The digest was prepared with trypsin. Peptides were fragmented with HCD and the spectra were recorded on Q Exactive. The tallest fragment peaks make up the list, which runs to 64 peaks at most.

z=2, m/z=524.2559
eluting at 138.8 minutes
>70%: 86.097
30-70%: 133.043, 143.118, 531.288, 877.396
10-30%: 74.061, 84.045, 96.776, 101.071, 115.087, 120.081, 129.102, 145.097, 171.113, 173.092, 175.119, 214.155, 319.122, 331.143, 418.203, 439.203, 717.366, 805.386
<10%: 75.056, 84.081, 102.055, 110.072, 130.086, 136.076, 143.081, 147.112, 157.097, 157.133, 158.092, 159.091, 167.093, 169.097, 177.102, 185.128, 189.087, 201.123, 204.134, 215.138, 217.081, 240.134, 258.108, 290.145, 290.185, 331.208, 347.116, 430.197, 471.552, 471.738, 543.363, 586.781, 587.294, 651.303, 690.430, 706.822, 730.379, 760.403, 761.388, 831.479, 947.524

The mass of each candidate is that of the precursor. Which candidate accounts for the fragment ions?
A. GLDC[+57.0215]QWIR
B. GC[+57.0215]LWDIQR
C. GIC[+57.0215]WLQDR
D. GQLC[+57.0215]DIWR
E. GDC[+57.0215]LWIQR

C, which is GIC[+57.0215]WLQDR. Number of matched b and y ions: 4 for A, 4 for B, 9 for C, 1 for D and 1 for E.

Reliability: 0.99
Labelled peaks: imm Q-17 84.045, imm L/I 86.097, imm Q 101.071, imm C(cam) 133.043, a2 143.118, y1-17 158.092, imm W 159.091, b2 171.113, y1 175.119, y2 290.145, int C[+57.0215]W-28 319.122, b3 331.143, int C[+57.0215]W 347.116, y3 418.203, y6-18(2+) 430.197, y6(2+) 439.203, y4 531.288, y5 717.366, y6 877.396